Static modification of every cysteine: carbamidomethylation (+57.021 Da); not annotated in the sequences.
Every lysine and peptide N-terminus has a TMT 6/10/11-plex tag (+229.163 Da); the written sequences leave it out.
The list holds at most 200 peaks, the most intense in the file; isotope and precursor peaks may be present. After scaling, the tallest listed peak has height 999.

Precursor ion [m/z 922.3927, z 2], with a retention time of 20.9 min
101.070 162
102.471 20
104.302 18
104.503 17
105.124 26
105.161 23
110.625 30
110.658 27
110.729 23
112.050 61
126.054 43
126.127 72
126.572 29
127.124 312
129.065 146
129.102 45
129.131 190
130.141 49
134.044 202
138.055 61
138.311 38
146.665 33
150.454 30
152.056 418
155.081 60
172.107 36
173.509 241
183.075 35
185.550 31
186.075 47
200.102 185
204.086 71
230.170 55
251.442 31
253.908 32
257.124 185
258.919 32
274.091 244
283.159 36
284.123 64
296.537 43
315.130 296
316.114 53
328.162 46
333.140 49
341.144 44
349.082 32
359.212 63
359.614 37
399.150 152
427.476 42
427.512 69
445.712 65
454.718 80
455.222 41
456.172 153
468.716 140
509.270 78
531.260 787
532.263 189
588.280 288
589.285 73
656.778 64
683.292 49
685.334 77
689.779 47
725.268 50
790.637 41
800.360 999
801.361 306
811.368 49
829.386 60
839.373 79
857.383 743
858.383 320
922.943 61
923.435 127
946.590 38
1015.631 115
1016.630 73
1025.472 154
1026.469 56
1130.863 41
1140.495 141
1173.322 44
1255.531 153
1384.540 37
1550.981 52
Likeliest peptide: EGDGPDGPADDGAGAQAD
Assignment confidence: 99%
Mods: only the fixed ones
Molecular formula: C70[13C]4H111N20[15N]O34
Calculated monoisotopic mass: 1842.7707 Da
Error: +0.1 ppm
Matched intensity: 68%
Cleavages seen: 11 of 17
Precursor neutral mass: 1842.771 Da
Specificity: one end was not made by the enzyme
Residues whose order the peaks leave open: G2-D3, P8-A9, G12-A15, Q16-A17
Peak identities:
134.044: y1+
333.140: y3+
359.212: b1+
531.260: b3+
588.280: b4+
685.334: b5+
800.360: b6+
857.383: b7+
1025.472: b9+
1140.495: b10+
1255.531: b11+
315.130: y3-H2O+
316.114: y3-NH3+
839.373: b7-H2O+
829.386: a7+
129.065: int GA
155.081: int GP
172.107: int AQ-CO
200.102: int AQ
257.124: int GAQ
284.123: int PAD
328.162: int AGAQ
341.144: int DGPA
399.150: int PADD
456.172: int PADDG
101.070: Q immonium
230.170: cleaved tag
126.127: reporter
127.124: reporter
129.131: reporter
130.141: reporter
532.263: b3+ isotope
589.285: b4+ isotope
801.361: b6+ isotope
858.383: b7+ isotope
1026.469: b9+ isotope

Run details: The sample originates from Homo sapiens. Sample details: material: pituitary tumour tissue; clinical group: non-functioning pituitary tumour; extract: TiO2 phosphopeptide enrichment; tmt channels: non-invasive/non-recurrent (126), invasive (127, 129), recurrent (130); fraction: bRPLC fraction 3. Digest: trypsin. Which instrument and fragmentation? LTQ Orbitrap and HCD.